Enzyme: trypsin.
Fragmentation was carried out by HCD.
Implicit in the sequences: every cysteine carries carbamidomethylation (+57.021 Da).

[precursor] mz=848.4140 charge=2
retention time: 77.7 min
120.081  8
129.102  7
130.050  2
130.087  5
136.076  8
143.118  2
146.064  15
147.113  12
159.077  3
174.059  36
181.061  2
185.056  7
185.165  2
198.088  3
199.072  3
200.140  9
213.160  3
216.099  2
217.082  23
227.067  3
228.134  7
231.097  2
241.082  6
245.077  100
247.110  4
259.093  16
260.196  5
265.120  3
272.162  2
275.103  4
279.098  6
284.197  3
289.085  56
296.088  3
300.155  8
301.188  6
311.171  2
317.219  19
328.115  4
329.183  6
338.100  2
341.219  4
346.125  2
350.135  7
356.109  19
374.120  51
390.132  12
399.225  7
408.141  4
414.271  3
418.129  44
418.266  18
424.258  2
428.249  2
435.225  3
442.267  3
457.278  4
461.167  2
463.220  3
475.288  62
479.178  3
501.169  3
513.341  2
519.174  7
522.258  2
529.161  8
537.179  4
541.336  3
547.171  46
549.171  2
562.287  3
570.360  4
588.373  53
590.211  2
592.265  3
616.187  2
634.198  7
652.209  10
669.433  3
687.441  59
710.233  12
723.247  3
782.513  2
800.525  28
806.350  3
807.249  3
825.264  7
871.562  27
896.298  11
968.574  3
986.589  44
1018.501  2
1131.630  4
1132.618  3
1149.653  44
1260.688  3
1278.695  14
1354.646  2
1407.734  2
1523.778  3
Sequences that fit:
1. (+42.01)-MDEEYDAIVLGTGLK (confidence 99%)
Modifications: acetylation on the N-terminus | Elemental formula: C74H118N16O27S | Theoretical neutral mass: 1694.8073 Da | Backbone bonds with an ion: 14 of 14 | Precursor neutral mass: 1694.813 Da
Fragment ions:
129.102  y1-H2O+
130.087  y1-NH3+
136.076  imm. Y
146.064  a1+
147.113  y1+
159.077  int. GT
174.059  b1+
185.165  int. IV-CO
198.088  int. GTG-H2O
213.160  int. IV
216.099  int. GTG
217.082  int. DE-CO
227.067  int. DE-H2O
231.097  int. EE-CO
241.082  int. EE-H2O
245.077  int. DE
259.093  int. EE
260.196  y2+
272.162  int. LGT
279.098  int. YD
284.197  int. AIV
289.085  b2+
300.155  int. DAI
317.219  y3+
329.183  int. LGTG
350.135  int. YDA
356.109  int. DEE-H2O
374.120  int. DEE
390.132  a3+
399.225  int. DAIV
408.141  int. EYD
418.129  b3+
418.266  y4+
457.278  y5-H2O+
463.220  int. YDAI
475.288  y5+
479.178  int. EYDA
519.174  a4+
529.161  b4-H2O+
547.171  b4+
570.360  y6-H2O+
588.373  y6+
669.433  y7-H2O+
687.441  y7+
710.233  b5+
782.513  y8-H2O+
800.525  y8+
807.249  b6-H2O+
825.264  b6+
871.562  y9+
896.298  b7+
968.574  y10-H2O+
986.589  y10+
1132.618  y11-NH3+
1149.653  y11+
1260.688  y12-H2O+
1278.695  y12+
1407.734  y13+